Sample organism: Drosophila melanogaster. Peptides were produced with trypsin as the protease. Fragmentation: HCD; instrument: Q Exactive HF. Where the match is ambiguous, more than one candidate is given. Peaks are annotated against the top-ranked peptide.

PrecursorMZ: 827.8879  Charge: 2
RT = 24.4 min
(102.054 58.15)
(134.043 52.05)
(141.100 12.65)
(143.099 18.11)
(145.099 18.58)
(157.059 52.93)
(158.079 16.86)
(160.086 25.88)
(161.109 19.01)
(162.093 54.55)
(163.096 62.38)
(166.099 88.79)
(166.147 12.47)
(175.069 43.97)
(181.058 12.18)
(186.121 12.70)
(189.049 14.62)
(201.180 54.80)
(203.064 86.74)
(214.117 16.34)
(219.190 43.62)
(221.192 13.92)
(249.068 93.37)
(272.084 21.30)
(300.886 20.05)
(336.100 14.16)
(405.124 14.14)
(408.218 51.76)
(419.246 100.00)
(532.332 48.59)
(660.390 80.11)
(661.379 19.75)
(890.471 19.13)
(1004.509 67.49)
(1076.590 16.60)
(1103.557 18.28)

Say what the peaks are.
y1 134.043
y2 249.068
y3 336.100
b1 419.246
b2 532.332
b3 660.390
b5 890.471
b6 1004.509
y4-H2O 405.124
E immonium 102.054

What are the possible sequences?
1. (+304.21)-NLQTENVESSDD (confidence 0.99)

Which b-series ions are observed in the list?
b1, b2, b3, b5 and b6.

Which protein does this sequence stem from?
Large ribosomal subunit protein eL31 (RpL31, Q9V597), residues 113 to 124.